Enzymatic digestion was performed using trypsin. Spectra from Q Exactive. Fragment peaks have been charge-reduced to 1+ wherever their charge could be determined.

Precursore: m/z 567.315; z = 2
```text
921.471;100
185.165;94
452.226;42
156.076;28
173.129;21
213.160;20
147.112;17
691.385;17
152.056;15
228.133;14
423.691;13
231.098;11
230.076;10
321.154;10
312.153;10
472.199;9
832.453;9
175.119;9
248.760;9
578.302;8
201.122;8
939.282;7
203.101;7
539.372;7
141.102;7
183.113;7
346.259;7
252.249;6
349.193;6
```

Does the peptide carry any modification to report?
None.

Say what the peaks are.
y1 +K: 147.112
y3 +AM: 349.193
y5 +QT: 578.302
y6 +L: 691.385
y8 +TE: 921.471
b2 +VL: 213.160
y8-18^2+: 452.226
a2: 185.165
TE-28 internal: 203.101
TE internal: 231.098

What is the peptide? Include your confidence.
VLTELQTAMK, probability 0.99

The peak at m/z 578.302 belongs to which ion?
m/z: 578.302 | Ion: y5 | Description: the last 5 residues (QTAMK), charge 1+

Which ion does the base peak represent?
Ion y8 is the peak at m/z 921.471: the last 8 residues (TELQTAMK), charge 1+.